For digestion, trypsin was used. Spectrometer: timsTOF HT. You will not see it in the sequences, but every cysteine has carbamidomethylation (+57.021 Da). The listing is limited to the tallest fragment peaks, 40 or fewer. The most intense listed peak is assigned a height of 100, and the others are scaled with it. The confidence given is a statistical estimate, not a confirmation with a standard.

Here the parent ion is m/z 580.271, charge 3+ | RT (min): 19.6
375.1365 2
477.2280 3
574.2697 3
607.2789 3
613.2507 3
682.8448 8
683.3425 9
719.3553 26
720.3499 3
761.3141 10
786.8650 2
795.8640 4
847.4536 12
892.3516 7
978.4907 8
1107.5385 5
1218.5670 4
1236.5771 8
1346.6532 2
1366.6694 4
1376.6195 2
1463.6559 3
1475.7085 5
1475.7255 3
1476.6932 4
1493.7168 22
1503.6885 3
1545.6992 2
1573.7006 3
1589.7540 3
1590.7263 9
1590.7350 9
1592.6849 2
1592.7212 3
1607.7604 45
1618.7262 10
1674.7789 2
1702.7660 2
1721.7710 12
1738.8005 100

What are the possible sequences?
MNEKEEMKLENSEK
Match confidence: near certain, 99%
Could also be: none

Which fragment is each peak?
y4 = 477.23; y6 +LE = 719.36; y7 +K = 847.45; y8 +M = 978.49; y9 +E = 1107.54; y10 +E = 1236.58; y11 2+ +K = 682.84; y12 +E = 1493.72; y13 +N = 1607.76; b3 +MNE = 375.14; b6 +KEE = 761.31; b7 +M = 892.35; b11 = 1376.62; b12 +S = 1463.66; b13 +E = 1592.68; y10-H2O = 1218.57; y11-H2O = 1346.65; y12-H2O = 1475.71; y12-NH3 = 1476.69; y13-H2O = 1589.75; y13-NH3 = 1590.74; y13-NH3 2+ = 795.86; precursor-H2O 3+ = 574.27; precursor = 1738.80; y11 2+ isotope = 683.34

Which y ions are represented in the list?
y4, y6, y7, y8, y9, y10, y11, y12 and y13.

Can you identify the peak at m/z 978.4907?
At m/z 978.4907 the ion is y8, which denotes the last 8 residues (MKLENSEK), charge 1+.

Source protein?
Phosphoribosylpyrophosphate synthetase (D1631_03845, A0A3M7TE17), residues 31 to 44 (not unique: other genes encoding it, 1).

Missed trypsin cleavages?
Yes, 2; the enzyme did not cut after K4 and K8.